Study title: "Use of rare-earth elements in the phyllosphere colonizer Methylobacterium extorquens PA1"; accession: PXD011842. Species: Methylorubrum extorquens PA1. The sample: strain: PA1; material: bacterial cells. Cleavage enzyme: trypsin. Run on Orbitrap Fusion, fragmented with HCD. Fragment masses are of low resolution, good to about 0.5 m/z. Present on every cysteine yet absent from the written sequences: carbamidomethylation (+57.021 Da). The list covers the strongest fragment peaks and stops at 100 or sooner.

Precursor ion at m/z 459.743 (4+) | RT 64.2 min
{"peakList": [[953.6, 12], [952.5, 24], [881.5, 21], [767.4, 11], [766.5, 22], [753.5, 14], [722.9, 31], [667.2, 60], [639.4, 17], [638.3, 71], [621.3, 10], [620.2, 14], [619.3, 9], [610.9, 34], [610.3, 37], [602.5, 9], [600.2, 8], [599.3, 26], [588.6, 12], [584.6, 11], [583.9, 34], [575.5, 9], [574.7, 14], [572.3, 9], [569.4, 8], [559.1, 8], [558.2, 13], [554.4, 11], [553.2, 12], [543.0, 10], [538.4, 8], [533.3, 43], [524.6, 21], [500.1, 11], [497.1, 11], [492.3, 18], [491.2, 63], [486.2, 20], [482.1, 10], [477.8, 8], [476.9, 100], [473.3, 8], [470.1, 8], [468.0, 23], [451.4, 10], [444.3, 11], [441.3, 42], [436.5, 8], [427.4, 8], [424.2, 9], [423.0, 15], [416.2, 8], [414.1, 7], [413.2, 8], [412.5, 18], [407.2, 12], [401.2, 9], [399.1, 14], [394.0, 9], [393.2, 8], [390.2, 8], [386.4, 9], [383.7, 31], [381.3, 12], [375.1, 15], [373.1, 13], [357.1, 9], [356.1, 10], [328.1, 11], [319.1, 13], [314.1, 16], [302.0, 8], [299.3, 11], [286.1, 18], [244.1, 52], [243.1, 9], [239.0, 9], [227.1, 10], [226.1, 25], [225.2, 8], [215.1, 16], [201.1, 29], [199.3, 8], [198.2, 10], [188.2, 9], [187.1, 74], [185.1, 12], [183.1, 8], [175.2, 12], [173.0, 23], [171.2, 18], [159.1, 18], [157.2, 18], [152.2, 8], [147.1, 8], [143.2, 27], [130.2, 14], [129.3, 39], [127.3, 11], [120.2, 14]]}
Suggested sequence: LGDAELATLADKFTQSR
Match confidence: 0.99
Next best: nothing close
Share of listed intensity explained: 35%
Bonds covered: 13 of 16
Neutral mass: 1834.943 Da
Stretches of unproven order: L1-G2, A4-E5, Q15-S16
Peaks accounted for: 120.2 = imm. F | 171.2 = b2 | 175.2 = y1 | 286.1 = b3 | 386.4 = b8^2 | 390.2 = y3 | 413.2 = y11^3 | 441.3 = y7^2 | 473.3 = y4-18 | 476.9 = y8^2 | 486.2 = b5 | 491.2 = y4 | 492.3 = y4 iso1 | 533.3 = y9^2 | 583.9 = y10^2 | 599.3 = b6 | 600.2 = b6 iso1 | 619.3 = y11^2 | 638.3 = y5 | 639.4 = y5 iso1 | 766.5 = y6 | 767.4 = y6 iso1 | 881.5 = y7 | 952.5 = y8 | 953.6 = y8 iso1